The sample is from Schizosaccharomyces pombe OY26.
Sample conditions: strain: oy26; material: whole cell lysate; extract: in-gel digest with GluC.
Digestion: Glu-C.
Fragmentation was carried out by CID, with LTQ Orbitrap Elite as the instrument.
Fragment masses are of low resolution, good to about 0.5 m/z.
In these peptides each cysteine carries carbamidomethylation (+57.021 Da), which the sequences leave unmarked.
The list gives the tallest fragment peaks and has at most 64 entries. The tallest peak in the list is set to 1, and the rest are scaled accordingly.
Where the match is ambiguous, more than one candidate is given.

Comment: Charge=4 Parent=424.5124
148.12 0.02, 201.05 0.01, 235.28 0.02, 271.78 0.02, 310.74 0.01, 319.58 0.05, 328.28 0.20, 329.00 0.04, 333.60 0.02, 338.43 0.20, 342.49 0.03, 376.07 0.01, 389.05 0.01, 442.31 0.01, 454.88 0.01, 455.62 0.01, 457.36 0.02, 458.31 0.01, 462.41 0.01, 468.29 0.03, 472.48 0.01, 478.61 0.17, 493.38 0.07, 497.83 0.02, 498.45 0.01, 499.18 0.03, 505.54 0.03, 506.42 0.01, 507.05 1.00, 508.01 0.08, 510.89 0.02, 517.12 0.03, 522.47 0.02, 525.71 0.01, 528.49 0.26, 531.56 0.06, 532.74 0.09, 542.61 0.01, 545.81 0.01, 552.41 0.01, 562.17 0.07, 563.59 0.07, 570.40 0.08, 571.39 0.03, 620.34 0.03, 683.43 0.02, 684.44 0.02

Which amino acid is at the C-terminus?
That is glutamate (E).

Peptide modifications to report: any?
No.

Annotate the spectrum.
| m/z | ion |
|---|---|
| 507.05 | y8++ |
| 338.43 | y8+++ |
| 563.59 | y9++ +I |
| 329.00 | b3 +LSQ |
| 457.36 | b4 +K |
| 570.40 | b5 +L |
| 683.43 | b6 +I |
| 528.49 | y13+++ or y4-NH3 |
| 571.39 | b5 M+1 |

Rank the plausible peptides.
  LSQKLIPVRDKLRE: 99%

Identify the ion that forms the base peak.
The annotation at m/z 507.05 is y8++, which stands for the last 8 residues (PVRDKLRE), charge 2+.